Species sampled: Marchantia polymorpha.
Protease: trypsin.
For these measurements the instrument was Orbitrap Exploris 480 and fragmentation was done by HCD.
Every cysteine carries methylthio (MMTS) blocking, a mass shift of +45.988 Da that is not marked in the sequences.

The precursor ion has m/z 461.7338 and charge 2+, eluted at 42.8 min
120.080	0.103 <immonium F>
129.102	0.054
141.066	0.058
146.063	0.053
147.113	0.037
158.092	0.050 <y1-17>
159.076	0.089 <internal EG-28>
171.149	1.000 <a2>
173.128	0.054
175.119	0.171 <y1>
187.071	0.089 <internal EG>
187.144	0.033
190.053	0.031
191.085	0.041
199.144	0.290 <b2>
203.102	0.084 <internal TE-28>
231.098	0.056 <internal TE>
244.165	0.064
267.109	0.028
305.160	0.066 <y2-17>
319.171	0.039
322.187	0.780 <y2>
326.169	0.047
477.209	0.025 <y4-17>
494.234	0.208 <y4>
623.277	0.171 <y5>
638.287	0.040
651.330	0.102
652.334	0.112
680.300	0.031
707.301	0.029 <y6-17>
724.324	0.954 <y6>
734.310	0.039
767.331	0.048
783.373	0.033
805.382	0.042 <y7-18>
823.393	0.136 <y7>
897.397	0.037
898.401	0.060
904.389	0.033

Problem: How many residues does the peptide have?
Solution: 8 residues.

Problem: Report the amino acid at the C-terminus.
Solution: Residue: arginine (R).

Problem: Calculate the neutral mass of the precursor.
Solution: Take the m/z, subtract 1.00728, multiply what remains by 2, and you get 921.453 Da.

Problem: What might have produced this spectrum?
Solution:
1. VVTEGDFR: 99%